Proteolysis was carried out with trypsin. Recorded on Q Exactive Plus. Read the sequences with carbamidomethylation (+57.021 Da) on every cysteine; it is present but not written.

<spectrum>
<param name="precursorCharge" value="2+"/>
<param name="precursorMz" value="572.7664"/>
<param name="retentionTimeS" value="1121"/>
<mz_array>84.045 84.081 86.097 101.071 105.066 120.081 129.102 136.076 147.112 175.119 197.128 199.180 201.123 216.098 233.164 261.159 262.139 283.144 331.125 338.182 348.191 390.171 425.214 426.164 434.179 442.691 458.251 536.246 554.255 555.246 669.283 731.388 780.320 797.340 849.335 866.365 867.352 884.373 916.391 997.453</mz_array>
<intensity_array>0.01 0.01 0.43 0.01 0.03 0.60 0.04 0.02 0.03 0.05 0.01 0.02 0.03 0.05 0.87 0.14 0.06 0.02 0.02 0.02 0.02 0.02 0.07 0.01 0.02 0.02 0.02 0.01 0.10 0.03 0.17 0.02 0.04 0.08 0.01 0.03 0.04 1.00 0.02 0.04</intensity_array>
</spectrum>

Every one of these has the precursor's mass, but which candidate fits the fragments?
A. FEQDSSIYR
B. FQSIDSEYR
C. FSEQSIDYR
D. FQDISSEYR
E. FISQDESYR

E = FISQDESYR.

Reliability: 0.99
Peak labels: Imm-E-H2O (84.05) | Imm-L/I (86.10) | Imm-Q (101.07) | Imm-F (120.08) | Imm-Y (136.08) | y1+ (175.12) | internal IS (201.12) | internal SQ (216.10) | a2+ (233.16) | b2+ (261.16) | internal SQD (331.13) | y2+ (338.18) | b3+ (348.19) | y6-H2O++ (390.17) | y3+ (425.21) | y7-NH3++ (434.18) | y7++ (442.69) | y4-H2O+ (536.25) | y4+ (554.26) | y5+ (669.28) | y6-NH3+ (780.32) | y6+ (797.34) | y7-H2O+ (866.37) | y7-NH3+ (867.35) | y7+ (884.37) | y8+ (997.45)